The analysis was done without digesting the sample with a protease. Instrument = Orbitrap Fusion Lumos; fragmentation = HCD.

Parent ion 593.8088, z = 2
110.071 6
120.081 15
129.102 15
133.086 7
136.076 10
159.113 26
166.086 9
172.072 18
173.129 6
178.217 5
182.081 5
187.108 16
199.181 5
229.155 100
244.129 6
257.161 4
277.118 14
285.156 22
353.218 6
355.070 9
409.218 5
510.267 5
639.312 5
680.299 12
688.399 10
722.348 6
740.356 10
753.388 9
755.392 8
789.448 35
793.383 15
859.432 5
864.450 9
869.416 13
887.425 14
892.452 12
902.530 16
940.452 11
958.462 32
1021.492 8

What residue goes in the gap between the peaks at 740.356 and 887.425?
The gap is 147.069, which matches phenylalanine (F), residue mass 147.068.

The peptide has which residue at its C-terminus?
It is leucine or isoleucine (L/I).

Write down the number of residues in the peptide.
Residues: 11.

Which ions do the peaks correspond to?
ion	m/z
y2 +PI	229.155
b4	409.218
b5 +T	510.267
b6 +E	639.312
b7 +T	740.356
b8 +F	887.425
b9 +A	958.462
b7-H2O	722.348
b8-H2O	869.416
b9-H2O	940.452
a2	173.129
a8	859.432
immonium H	110.071
immonium F	120.081

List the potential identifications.
SIAHTETFAPI
Probability correct: 99%